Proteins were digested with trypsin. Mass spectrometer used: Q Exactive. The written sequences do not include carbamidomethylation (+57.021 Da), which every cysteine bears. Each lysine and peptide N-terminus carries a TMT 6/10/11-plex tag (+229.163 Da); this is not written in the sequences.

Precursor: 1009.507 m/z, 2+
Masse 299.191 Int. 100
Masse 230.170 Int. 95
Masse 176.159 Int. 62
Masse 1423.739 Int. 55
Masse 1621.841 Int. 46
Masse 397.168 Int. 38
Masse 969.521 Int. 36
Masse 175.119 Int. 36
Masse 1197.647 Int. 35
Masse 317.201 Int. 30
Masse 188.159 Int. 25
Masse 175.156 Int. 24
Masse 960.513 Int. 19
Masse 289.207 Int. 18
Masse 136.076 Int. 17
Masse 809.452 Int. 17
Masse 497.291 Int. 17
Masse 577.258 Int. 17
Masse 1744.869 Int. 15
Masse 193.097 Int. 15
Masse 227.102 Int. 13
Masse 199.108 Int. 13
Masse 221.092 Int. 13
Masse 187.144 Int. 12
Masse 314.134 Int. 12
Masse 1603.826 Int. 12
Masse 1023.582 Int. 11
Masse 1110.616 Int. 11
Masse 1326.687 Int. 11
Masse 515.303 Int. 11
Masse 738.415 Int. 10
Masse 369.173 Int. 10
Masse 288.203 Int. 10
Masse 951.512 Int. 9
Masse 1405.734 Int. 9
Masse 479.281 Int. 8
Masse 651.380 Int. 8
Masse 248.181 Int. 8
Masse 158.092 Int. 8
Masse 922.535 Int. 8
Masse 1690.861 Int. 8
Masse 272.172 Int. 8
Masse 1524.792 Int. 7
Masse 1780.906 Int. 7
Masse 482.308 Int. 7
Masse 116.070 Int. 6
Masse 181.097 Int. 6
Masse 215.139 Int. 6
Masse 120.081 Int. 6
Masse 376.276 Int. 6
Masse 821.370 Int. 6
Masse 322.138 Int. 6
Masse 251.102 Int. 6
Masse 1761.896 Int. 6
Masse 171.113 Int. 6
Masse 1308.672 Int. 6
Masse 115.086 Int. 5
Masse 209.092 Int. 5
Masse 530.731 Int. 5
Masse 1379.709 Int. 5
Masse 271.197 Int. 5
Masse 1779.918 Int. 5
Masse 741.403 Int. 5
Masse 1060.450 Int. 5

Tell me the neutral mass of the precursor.
Computed: 2016.999 Da. Method: (m/z − 1.00728) × 2.

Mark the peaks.
230.170 [whole tag] | 1423.739 [y13] | 1621.841 [y15] | 397.168 [b1] | 175.119 [y1] | 1197.647 [y11] | 960.513 [p-H3PO4++] | 136.076 [immonium Y] | 809.452 [y7] | 497.291 [b3-H3PO4] | 577.258 [b3-H2O] | 314.134 [internal PES] | 1603.826 [y15-H2O] | 1023.582 [y9] | 1110.616 [y10] | 1326.687 [y12] | 738.415 [y6] | 369.173 [a1] | 288.203 [y2] | 1405.734 [y13-H2O] | 651.380 [y5] | 158.092 [y1-NH3] | 922.535 [y8] | 1524.792 [y14] | 821.370 [b5] | 322.138 [internal ASY] | 1308.672 [y12-H2O]

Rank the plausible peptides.
1. S[+79.9663]PTPESSTIASYVTLR (0.99)

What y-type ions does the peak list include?
y1, y2, y5, y6, y7, y8, y9, y10, y11, y12, y13, y14 and y15.

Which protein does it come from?
Pleckstrin homology domain-containing family A member 5 (PLEKHA5, Q9HAU0), residues 855 to 870.

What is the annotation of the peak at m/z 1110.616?
It is y10 at m/z 1110.616: the last 10 residues (STIASYVTLR), charge 1+.

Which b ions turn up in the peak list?
b1 and b5.